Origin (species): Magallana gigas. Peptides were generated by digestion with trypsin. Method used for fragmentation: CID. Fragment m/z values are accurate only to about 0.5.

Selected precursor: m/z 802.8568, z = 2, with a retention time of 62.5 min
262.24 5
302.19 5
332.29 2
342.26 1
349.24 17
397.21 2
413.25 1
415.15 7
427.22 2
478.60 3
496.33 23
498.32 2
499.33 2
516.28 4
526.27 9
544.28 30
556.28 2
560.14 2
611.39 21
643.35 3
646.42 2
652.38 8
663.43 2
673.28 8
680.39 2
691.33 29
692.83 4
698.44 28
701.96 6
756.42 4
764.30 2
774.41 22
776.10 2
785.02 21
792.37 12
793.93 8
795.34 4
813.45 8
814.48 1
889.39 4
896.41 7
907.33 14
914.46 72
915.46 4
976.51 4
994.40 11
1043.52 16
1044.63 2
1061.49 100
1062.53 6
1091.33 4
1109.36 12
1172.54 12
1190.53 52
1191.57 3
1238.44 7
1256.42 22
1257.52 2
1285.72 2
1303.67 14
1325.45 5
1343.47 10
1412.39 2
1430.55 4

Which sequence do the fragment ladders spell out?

Precursor m/z 802.8568, charge 2+, neutral mass 1603.699 Da.

y ions: C-terminus first, starting mass water plus a proton (19.018):
y2 262.24: +243.22 = a gap consistent with D + K/Q, or E + N, or G + W, or R + S
y3 349.24: +87.00 = S
y4 496.33: +147.09 = F
y5 611.39: +115.06 = D
y6 698.44: +87.05 = S
y7 813.45: +115.01 = D
y8 914.46: +101.01 = T
y9 1061.49: +147.03 = F
y10 1190.53: +129.04 = E
y11 1303.67: +113.14 = L/I
From the last y ion to the whole peptide (MH+): 301.04 = a gap consistent with D + W

b series from the N-terminal end, starting value H+ (1.007):
b 302.19: +301.18 = a gap consistent with D + W
b 415.15: +112.96 = L/I
b 544.28: +129.13 = E
b 691.33: +147.05 = F
b 792.37: +101.04 = T
b 907.33: +114.96 = D
b 994.40: +87.07 = S
b 1109.36: +114.96 = D
b 1256.42: +147.06 = F
b 1343.47: +87.05 = S
b 1430.55: +87.08 = S
MH+ minus water minus the last b ion: 156.15 = R

Sequence with mass gaps: <gap 301.18>LEFTDSDFSSR. Any L could be I.

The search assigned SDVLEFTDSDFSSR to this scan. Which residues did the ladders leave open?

301.18 Da is SDV, whose residues add up to 301.127.
The peptide's calculated mass is 1603.700 Da.

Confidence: very strong
Peaks accounted for: 262.24 = y2; 302.19 = b3; 349.24 = y3; 397.21 = b4-18; 415.15 = b4; 496.33 = y4; 516.28 = a5; 526.27 = b5-18; 544.28 = b5; 611.39 = y5; 643.35 = y11-18^2; 652.38 = y11^2; 673.28 = b6-18; 680.39 = y6-18; 691.33 = b6; 698.44 = y6; 701.96 = y12^2; 774.41 = b7-18; 792.37 = b7; 793.93 = p-18^2; 795.34 = y7-18; 813.45 = y7; 814.48 = y7+i; 889.39 = b8-18; 896.41 = y8-18; 907.33 = b8; 914.46 = y8; 915.46 = y8+i; 976.51 = b9-18; 994.40 = b9; 1043.52 = y9-18; 1044.63 = y9-18+i; 1061.49 = y9; 1062.53 = y9+i; 1109.36 = b10; 1172.54 = y10-18; 1190.53 = y10; 1191.57 = y10+i; 1238.44 = b11-18; 1256.42 = b11; 1257.52 = b11+i; 1285.72 = y11-18; 1303.67 = y11; 1325.45 = b12-18; 1343.47 = b12; 1430.55 = b13